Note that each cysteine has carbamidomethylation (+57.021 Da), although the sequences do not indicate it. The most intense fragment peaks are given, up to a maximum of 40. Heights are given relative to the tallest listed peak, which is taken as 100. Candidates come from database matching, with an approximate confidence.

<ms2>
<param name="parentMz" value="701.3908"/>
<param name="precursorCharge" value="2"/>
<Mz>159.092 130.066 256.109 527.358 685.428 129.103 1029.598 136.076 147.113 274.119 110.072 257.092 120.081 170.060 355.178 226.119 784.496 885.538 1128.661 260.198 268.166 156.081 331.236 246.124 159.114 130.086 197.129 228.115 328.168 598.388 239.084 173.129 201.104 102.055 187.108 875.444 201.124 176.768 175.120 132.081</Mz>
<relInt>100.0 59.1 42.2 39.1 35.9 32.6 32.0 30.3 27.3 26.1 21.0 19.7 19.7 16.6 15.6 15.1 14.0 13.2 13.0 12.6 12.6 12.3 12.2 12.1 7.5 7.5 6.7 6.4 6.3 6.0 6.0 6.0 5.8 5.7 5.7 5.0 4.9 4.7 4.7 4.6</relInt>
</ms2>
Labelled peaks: {"147.113": "y1", "260.198": "y2", "331.236": "y3", "527.358": "y5", "598.388": "y6", "685.428": "y7", "784.496": "y8", "885.538": "y9", "1029.598": "y11", "1128.661": "y12", "274.119": "b2", "129.103": "y1-H2O", "130.086": "y1-NH3", "256.109": "b2-H2O", "355.178": "b3-H2O", "246.124": "a2", "159.114": "internal SV-CO", "173.129": "internal TV-CO", "187.108": "internal SV", "197.129": "internal PV", "201.124": "internal TV", "268.166": "internal APV", "159.092": "W immonium"}
Likeliest peptide: WSVGSTVSAPVALK
Confidence: 99%
Calculated mass: 1400.7664 Da
Explained intensity: 67%
Backbone bonds with an ion: 10 of 13
Protein: Bys1 family protein (SMACR_05106, A0A8S8ZUN4)
Protein positions: 133-146
Taxon: Sordaria macrospora
Termini: one end was not made by the enzyme
Stretches of unproven order: W1-S2, G4-S5, P10-V11

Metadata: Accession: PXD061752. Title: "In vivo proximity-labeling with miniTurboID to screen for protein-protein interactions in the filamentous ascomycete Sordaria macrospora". The sample originates from Sordaria macrospora. Sample conditions: material: mycelium, biotin affinity-enriched proteins; medium: Biomalt maize medium. enzyme=trypsin. Spectra were acquired on Q Exactive HF. Fragments with a clear isotope pattern were recalculated as singly charged ions.